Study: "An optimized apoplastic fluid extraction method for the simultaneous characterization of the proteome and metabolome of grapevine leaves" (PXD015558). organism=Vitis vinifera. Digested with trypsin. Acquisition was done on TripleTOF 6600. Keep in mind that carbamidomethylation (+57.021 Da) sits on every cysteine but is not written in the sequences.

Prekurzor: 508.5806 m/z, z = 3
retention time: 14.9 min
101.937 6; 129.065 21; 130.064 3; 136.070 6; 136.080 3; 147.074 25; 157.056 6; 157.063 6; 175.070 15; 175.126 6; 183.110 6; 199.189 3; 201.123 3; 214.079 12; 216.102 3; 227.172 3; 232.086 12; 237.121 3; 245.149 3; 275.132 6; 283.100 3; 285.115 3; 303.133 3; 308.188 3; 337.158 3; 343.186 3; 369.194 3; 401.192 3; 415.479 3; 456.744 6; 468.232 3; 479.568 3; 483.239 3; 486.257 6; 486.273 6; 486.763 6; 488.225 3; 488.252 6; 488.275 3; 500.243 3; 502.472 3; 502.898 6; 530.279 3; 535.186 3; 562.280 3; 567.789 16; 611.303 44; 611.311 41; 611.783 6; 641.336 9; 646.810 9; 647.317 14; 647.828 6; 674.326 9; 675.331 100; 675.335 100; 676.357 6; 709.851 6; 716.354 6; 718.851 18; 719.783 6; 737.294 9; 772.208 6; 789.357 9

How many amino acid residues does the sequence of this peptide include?
Its length is 15 residues.

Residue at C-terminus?
Arginine (R)

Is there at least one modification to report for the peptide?
None.

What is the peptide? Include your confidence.
SSGASYNAQGVNGRR
Estimated confidence: 0.99
Close rivals: n/a

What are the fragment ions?
675.331 b14(2+) | 675.335 y13(2+) | 611.311 y11(2+) | 147.074 a2 | 129.065 int GA | 718.851 y14(2+) | 567.789 y10(2+) | 175.070 b2 | 647.317 y12(2+) M+1 | 214.079 b3-H2O | 232.086 b3 | 641.336 y6-NH3 | 646.810 y12(2+) | 157.063 b2-H2O | 175.126 y1 | 275.132 a4 | 486.257 y9(2+) | 486.763 y9(2+) M+1 | 502.898 precursor-NH3(3+) | 647.828 y12(2+) M+2 | 709.851 y14-H2O(2+) | 285.115 b4-H2O | 303.133 b4 | 479.568 y14(3+)